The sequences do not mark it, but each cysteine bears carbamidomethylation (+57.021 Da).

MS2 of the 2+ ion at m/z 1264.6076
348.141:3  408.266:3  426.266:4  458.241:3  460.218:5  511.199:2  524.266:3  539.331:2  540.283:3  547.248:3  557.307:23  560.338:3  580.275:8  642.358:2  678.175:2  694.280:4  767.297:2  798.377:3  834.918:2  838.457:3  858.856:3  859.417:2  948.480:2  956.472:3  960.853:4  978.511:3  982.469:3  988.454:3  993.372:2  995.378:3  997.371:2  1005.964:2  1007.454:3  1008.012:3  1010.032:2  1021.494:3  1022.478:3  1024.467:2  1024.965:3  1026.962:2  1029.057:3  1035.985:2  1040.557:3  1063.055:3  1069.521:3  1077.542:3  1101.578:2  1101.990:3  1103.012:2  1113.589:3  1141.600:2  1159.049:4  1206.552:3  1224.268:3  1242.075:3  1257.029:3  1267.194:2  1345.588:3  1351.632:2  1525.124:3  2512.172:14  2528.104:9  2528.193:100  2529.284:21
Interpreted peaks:
| m/z | ion |
|---|---|
| 580.275 | y5 |
| 798.377 | y7 |
| 1035.985 | y18++ |
| 458.241 | b4 |
| 557.307 | b5 |
| 1206.552 | y21-NH3++ |
| 540.283 | b5-NH3 |
| 2528.193 | precursor |
Potential peptides:
* VNLMVPDTITTWETEAFCVSSK: 60%
Observed mass: 2527.201 Da

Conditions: Peptides were produced with trypsin as the protease. Measured on timsTOF Pro.